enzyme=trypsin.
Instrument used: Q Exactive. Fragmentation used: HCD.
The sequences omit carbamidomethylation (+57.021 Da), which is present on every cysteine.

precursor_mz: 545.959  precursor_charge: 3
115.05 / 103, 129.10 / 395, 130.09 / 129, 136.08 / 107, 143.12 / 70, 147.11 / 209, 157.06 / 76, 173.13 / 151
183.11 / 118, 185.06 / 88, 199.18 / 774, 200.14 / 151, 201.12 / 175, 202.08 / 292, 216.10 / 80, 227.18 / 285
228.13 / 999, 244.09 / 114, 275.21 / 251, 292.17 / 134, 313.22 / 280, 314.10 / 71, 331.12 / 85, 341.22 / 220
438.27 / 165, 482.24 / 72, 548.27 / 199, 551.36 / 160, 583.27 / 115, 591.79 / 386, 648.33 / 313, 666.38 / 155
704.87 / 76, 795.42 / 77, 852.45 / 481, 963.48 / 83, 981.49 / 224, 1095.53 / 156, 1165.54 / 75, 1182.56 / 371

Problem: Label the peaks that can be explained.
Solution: y_1 = 147.11, y_2 = 275.21, y_3 = 438.27, y_4 = 551.36, y_5 = 666.38, y_6 = 795.42, y_7 = 852.45, y_8 = 981.49, y_9 = 1095.53, y_9 2+ = 548.27, y_10 = 1182.56, y_10 2+ = 591.79, y_11 2+ = 648.33, y_12 2+ = 704.87, b_2 = 115.05, b_3 = 228.13, b_4 = 341.22, y_1-H2O = 129.10, y_1-NH3 = 130.09, y_8-H2O = 963.48, y_8-H2O 2+ = 482.24, y_10-NH3 = 1165.54, y_10-NH3 2+ = 583.27, a_3 = 200.14, a_4 = 313.22, int. LS-CO = 173.13, int. LS-H2O = 183.11, int. LI-CO = 199.18, int. LS = 201.12, int. SN = 202.08, int. NE-CO = 216.10, int. LI = 227.18, int. NE = 244.09, int. YK = 292.17, int. SNE = 331.12, imm Y = 136.08

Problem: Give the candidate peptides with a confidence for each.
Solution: GGLILSNEGEDLYKK
Est. probability: 99%